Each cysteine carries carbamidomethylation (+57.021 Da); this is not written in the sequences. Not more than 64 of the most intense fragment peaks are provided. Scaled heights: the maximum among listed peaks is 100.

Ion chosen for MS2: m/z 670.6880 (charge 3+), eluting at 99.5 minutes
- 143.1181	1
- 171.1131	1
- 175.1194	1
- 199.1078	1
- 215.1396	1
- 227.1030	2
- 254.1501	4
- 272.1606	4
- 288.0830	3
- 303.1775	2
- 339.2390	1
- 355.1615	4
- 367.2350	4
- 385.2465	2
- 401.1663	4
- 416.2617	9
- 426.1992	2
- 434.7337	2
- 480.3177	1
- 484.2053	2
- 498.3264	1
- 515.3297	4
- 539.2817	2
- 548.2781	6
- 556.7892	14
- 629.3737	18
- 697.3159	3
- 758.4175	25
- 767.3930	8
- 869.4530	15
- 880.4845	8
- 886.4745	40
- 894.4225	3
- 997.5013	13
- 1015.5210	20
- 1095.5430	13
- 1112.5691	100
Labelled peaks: 175.1194 -> y1 | 303.1775 -> y2 | 416.2617 -> y3 | 515.3297 -> y4 | 629.3737 -> y5 | 758.4175 -> y6 | 886.4745 -> y7 | 1015.5210 -> y8 | 1112.5691 -> y9 | 556.7892 -> y9²⁺ | 171.1131 -> b2 | 272.1606 -> b3 | 385.2465 -> b4 | 498.3264 -> b5 | 869.4530 -> y7-NH3 | 434.7337 -> y7-H2O²⁺ | 997.5013 -> y8-H2O | 1095.5430 -> y9-NH3 | 548.2781 -> y9-NH3²⁺ | 254.1501 -> b3-H2O | 367.2350 -> b4-H2O | 480.3177 -> b5-H2O | 767.3930 -> b8-H2O | 880.4845 -> b9-H2O | 143.1181 -> a2 | 199.1078 -> int(PE-CO) | 215.1396 -> int(LT) | 227.1030 -> int(PE) | 288.0830 -> int(DGD) | 355.1615 -> int(PEQ) | 401.1663 -> int(LDGD) | 484.2053 -> int(PEQE) | 697.3159 -> int(PEQENV)
Peptide call: GLTLLDGDLPEQENVLQR
Probability: 99%
Could also be: none
Elemental formula: C86H144N24O31; Theoretical neutral mass: 2009.0429 Da; Precursor error: -0.4 ppm; Share of listed intensity explained: 97%; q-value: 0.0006; Protein: Perilipin-1 (PLIN1, O60240); Organism: Homo sapiens; Measured neutral mass: 2009.042 Da; Residues whose order the peaks leave open: G1-L2, D6-L9

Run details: Organism: Homo sapiens. Sample details: clinical group: ovarian cancer metastasis; extract: ECM enrichment, urea solubilization, trypsin digest. The protein sample was treated with trypsin for digestion. Mass spectrometer: Q Exactive.